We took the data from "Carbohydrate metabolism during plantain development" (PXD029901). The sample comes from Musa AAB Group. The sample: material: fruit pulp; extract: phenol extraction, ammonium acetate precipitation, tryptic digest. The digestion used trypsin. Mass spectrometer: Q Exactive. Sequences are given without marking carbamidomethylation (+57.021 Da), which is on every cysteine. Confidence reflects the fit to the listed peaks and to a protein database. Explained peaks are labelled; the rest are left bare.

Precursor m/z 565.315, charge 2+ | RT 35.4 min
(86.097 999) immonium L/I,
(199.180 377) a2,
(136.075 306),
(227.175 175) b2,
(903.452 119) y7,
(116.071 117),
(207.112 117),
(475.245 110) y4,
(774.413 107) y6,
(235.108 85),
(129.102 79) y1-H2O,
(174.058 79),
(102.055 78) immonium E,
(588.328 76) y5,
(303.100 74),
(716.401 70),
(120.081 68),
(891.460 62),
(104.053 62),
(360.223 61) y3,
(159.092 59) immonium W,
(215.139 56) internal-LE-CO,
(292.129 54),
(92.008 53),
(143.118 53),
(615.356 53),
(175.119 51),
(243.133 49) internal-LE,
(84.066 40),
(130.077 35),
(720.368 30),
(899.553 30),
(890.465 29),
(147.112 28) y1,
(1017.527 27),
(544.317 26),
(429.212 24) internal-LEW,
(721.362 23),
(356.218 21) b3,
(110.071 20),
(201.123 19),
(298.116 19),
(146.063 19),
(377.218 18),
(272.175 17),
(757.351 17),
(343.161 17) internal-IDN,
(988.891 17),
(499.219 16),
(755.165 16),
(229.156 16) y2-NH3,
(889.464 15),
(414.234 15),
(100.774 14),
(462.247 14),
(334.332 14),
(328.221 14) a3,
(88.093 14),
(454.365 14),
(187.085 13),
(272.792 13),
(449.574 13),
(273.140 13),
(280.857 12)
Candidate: ILEWIDNVK, probability 99%
Mods: none
Monoisotopic mass: 1128.6179 Da
Cleavages seen: 6 of 8
Neutral mass: 1128.615 Da